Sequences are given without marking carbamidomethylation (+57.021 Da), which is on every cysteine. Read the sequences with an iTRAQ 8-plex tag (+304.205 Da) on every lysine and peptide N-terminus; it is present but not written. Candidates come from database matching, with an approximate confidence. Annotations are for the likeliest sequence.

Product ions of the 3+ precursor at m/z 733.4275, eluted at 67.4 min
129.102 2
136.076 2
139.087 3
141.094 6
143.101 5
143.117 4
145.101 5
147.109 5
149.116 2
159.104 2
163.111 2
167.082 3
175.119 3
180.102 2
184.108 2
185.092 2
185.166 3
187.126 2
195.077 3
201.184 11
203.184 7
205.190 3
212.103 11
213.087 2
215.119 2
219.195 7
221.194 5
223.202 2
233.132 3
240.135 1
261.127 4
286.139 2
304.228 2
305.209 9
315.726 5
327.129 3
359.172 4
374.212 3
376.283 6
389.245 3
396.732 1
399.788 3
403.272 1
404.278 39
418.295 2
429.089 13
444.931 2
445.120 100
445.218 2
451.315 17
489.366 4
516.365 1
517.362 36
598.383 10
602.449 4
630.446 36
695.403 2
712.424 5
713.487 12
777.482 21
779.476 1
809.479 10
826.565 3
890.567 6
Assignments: 184.108 internal-PN-28; 185.092 internal-DP-28; 212.103 internal-PN; 213.087 internal-DP; 233.132 internal-LM[+15.9949]-28; 261.127 internal-LM[+15.9949]; 286.139 internal-DGI; 305.209 tag ion; 327.129 internal-DPN; 359.172 internal-PNF; 374.212 internal-LLM[+15.9949]; 376.283 a1; 396.732 y4-17(2+); 404.278 b1; 451.315 y1; 489.366 a2; 517.362 b2; 598.383 y2; 602.449 a3; 630.446 b3; 695.403 y3-17; 712.424 y3; 713.487 b4-64; 777.482 b4; 809.479 y4; 826.565 b5-64; 890.567 b5
Candidate peptides:
* VLLM[+15.9949]LVDGIDPNFK | 99%
Modifications: oxidation on M4
Precursor error: -1.6 ppm
Matched intensity: 53%
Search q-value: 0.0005
Order not fixed by the main ion series: V6-D10

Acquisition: Sample organism: Rattus rattus. Sample details: material: INS-1E insulinoma cells; strain: INS-1E. Enzyme: trypsin. Acquired on LTQ Orbitrap Velos with HCD.